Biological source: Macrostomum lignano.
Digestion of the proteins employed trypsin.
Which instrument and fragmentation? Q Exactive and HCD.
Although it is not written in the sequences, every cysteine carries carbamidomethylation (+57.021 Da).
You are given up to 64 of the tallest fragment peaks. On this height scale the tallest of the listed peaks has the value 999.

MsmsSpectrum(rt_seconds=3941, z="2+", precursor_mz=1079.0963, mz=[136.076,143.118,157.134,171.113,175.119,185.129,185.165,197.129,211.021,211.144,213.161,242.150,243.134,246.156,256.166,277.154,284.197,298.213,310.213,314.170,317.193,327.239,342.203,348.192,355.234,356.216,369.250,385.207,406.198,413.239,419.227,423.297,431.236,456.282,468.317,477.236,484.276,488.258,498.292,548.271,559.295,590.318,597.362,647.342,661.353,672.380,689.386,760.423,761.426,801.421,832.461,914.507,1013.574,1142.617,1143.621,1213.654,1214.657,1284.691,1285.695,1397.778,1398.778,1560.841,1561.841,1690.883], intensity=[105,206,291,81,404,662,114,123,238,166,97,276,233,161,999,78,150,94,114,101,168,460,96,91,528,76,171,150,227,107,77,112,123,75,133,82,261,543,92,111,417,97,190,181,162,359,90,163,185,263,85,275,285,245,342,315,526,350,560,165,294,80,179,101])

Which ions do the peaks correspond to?
175.119 (y1), 246.156 (y2), 317.193 (y3), 431.236 (y4), 488.258 (y5), 559.295 (y6), 672.380 (y7), 801.421 (y8), 914.507 (y9), 1013.574 (y10), 1142.617 (y11), 1213.654 (y12), 1284.691 (y13), 1397.778 (y14), 1560.841 (y15), 185.129 (b2), 256.166 (b3), 355.234 (b4), 468.317 (b5), 597.362 (b6), 760.423 (b7), 157.134 (a2), 327.239 (a4), 143.118 (internal AV-CO), 171.113 (internal AV), 185.165 (internal VL-CO), 213.161 (internal VL), 242.150 (internal AAV), 243.134 (internal LE), 277.154 (internal YL), 284.197 (internal AVL), 314.170 (internal ELA), 342.203 (internal VLE), 348.192 (internal YLA), 356.216 (internal LEL), 385.207 (internal LAAE), 406.198 (internal LEY), 413.239 (internal AVLE), 419.227 (internal YLAA), 477.236 (internal EYLA), 136.076 (immonium Y), 1143.621 (y11 13C)

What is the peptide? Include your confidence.
LAAVLEYLAAEVLELAGNAAR
Confidence in the match: 99%